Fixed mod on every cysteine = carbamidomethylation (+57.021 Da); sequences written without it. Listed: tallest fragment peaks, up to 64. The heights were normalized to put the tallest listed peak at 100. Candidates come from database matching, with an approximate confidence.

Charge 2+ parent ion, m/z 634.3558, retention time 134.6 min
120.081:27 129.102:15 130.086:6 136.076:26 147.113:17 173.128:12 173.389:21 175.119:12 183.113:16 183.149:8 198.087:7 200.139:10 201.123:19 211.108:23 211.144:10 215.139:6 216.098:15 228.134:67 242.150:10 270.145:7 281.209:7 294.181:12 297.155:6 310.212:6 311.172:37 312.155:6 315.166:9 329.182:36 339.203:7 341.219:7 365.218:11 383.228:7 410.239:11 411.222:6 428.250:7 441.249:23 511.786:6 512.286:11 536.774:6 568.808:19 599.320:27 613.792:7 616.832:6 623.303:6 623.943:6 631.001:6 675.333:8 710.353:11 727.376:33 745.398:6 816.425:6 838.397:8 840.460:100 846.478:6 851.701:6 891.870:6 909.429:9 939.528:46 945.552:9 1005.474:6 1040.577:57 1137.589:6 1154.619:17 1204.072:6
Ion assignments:
147.113  y1 +K
294.181  y2 +F
441.249  y3 +F
512.286  y4 +A
599.320  y5 +S
727.376  y6 +Q
840.460  y7 +L
939.528  y8 +V
1040.577  y9 +T
1154.619  y10 +N
228.134  b2 +IN
329.182  b3 +T
428.250  b4 +V
129.102  y1-H2O
130.086  y1-NH3
710.353  y6-NH3
511.786  y9-H2O²⁺
1137.589  y10-NH3
568.808  y10-H2O²⁺
211.108  b2-NH3
311.172  b3-H2O
312.155  b3-NH3
410.239  b4-H2O
411.222  b4-NH3
200.139  a2
173.128  int. TV-CO
183.113  int. TV-H2O
198.087  int. NT-H2O
201.123  int. TV
216.098  int. NT
242.150  int. LQ
297.155  int. NTV-H2O
315.166  int. NTV
341.219  int. VLQ
120.081  imm(F)
Proposed peptide: INTVLQSAFFK (very strong)
Modified residues: none
Theoretical neutral mass: 1266.6972 Da
Error: -0.1 ppm
Explained intensity: 75%
Bond coverage: 10 of 10
Neutral mass: 1266.697 Da
Order taken from the database: none

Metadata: Label-free metaproteomics of stool microbes from healthy volunteers and ulcerative colitis patients, run in parallel with 16S rRNA sequencing, to find proteins differing between the groups. A subset of samples was also enriched with a biotinylated fluorophosphonate probe to profile active serine hydrolases. Sample conditions: organism: human gut microbiota; material: fecal microbes (stool). Digested with trypsin. Spectra from Orbitrap Fusion, fragmentation method HCD.